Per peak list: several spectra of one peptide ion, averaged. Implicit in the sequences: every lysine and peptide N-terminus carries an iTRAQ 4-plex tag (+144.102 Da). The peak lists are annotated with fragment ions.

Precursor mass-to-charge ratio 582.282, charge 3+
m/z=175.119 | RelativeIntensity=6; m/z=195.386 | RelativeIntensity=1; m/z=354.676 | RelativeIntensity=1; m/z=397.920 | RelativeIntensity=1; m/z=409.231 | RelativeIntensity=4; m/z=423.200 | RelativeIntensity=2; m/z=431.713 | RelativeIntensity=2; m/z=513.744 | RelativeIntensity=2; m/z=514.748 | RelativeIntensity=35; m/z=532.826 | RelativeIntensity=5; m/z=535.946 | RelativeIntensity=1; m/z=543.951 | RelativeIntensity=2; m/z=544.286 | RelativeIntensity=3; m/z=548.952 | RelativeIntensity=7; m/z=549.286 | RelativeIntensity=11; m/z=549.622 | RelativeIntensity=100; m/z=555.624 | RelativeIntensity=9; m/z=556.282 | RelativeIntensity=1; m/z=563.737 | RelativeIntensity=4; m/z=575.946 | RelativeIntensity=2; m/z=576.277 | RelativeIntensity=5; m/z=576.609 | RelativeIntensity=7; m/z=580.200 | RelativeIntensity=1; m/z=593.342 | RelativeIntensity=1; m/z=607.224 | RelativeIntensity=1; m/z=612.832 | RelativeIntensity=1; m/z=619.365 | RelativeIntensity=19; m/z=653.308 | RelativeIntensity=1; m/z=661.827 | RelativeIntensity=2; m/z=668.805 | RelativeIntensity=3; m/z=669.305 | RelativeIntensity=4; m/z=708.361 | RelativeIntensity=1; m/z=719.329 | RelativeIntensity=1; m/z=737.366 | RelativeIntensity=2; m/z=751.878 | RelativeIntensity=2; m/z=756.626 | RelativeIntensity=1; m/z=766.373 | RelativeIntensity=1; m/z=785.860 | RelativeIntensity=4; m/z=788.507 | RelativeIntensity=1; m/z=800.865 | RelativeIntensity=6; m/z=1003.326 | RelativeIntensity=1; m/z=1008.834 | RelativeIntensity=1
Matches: no reliable match

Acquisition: Taxonomy: Mus musculus. Fragmentation method: HCD.